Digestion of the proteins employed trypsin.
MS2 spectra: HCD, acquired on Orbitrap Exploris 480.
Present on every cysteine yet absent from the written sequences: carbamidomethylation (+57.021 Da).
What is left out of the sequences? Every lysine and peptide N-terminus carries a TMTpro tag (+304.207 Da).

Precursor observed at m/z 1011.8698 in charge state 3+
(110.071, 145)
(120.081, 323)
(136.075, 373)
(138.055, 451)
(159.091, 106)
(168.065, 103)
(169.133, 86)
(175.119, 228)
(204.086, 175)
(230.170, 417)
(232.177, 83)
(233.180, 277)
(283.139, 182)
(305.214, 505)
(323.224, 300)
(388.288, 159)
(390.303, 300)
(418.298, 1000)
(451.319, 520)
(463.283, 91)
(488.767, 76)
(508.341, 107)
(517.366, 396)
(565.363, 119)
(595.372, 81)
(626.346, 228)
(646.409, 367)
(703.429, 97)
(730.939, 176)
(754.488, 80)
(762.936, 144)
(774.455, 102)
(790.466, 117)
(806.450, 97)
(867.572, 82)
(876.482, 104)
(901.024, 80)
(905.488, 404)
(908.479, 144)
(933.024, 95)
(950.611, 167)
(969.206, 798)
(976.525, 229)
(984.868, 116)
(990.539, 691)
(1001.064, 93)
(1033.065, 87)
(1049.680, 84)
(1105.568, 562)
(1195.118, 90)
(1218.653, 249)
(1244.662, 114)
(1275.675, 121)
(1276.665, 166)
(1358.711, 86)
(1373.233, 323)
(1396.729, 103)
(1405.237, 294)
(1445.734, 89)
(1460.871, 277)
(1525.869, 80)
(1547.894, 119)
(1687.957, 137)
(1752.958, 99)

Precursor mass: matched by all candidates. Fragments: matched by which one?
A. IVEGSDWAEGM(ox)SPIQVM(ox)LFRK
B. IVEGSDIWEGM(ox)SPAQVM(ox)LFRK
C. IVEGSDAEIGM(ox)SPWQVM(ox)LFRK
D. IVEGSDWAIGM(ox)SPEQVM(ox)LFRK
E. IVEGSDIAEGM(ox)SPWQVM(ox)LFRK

Candidate C: IVEGSDAEIGM(ox)SPWQVM(ox)LFRK.

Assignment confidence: 99%
Annotated peaks:
120.081  immonium F
159.091  immonium W
305.214  intact tag
390.303  a1
418.298  b1
451.319  y1
517.366  b2
646.409  b3
703.429  b4
730.939  y9-CH4SO^2
754.488  y3
762.936  y9^2
774.455  y10-CH4SO^2
790.466  b5
806.450  y10^2
867.572  y4
876.482  y12-CH4SO^2
905.488  b6
908.479  y12^2
950.611  y5-CH4SO
976.525  b7
990.539  prec-CH4SO^3
1049.680  y6-CH4SO
1105.568  b8
1218.653  b9
1275.675  b10
1358.711  b11-CH4SO
1445.734  b12-CH4SO
1460.871  y9-CH4SO
1547.894  y10-CH4SO